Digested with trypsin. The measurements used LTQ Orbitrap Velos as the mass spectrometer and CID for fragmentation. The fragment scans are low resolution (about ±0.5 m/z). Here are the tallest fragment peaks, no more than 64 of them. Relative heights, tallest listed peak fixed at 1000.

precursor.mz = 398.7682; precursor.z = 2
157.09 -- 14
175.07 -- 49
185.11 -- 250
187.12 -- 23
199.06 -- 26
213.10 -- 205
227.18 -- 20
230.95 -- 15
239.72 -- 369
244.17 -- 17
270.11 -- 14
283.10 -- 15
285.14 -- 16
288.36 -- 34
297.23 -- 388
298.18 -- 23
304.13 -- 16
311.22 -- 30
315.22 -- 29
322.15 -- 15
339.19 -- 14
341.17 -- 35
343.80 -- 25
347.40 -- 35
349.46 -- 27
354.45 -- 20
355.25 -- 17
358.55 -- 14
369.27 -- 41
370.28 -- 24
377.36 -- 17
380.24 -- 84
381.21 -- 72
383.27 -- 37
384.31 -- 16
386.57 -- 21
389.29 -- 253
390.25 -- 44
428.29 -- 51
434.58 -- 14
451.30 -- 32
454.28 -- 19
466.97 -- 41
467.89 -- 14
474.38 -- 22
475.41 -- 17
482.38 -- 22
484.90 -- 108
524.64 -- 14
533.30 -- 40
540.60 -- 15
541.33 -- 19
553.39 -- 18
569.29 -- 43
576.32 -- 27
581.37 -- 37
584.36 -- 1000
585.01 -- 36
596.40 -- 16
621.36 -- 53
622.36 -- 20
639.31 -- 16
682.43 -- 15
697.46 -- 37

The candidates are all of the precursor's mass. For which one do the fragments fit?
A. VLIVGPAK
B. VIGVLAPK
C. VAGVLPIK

Selected: B, VIGVLAPK.

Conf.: almost certain
Assignments: 315.22 [y3] | 428.29 [y4] | 584.36 [y6] | 697.46 [y7] | 213.10 [b2] | 369.27 [b4] | 482.38 [b5] | 297.23 [y3-H2O] | 185.11 [a2]